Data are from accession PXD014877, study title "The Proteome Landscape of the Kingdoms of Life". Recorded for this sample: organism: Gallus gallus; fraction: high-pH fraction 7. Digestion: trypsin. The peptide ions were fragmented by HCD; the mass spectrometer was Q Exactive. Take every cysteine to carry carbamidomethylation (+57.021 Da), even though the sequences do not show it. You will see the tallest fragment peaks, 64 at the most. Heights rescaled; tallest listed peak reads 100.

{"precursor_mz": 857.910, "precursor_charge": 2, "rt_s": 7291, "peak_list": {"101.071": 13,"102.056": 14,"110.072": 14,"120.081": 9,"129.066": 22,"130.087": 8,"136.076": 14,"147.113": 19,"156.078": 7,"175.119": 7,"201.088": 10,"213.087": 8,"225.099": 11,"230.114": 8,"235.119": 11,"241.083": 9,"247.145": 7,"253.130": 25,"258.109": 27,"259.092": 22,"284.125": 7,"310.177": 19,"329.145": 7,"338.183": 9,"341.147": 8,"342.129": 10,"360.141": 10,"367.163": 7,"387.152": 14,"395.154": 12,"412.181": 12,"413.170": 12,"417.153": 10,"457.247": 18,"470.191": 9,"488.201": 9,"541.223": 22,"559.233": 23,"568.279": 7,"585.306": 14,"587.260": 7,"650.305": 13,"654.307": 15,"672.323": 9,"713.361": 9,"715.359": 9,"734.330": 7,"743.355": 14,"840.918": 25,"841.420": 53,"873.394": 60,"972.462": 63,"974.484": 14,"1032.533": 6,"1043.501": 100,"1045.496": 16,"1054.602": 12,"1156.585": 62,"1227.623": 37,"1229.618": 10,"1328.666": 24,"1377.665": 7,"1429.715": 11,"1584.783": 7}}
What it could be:
1) GAEETALAVCQQFYK: 99%
Formula: C75H115N19O25S; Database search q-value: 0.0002; Source protein: Mucolipin TRP cation channel 3 (MCOLN3, A0A8V0ZM21); Protein positions: 150-164; Measured neutral mass: 1713.805 Da
Ions assigned: 1043.501 = y8, 972.462 = y7, 1156.585 = y9, 873.394 = y6, 1227.623 = y10, 258.109 = b3, 1328.666 = y11, 559.233 = b6, 129.066 = b2, 541.223 = b6-H2O, 259.092 = internal EE, 310.177 = y2, 147.113 = y1, 457.247 = y3, 654.307 = b7-H2O, 387.152 = b4, 585.306 = y4, 136.076 = Imm-Y, 102.056 = Imm-E, 743.355 = b8, 101.071 = a2, 342.129 = internal EET-H2O, 201.088 = internal AE, 417.153 = internal CQQ, 360.141 = internal EET, 715.359 = a8, 488.201 = b5, 120.081 = Imm-F, 713.361 = y5, 241.083 = internal EE-H2O, 470.191 = b5-H2O, 672.323 = b7, 130.087 = y1-NH3, 230.114 = a3, 568.279 = y4-NH3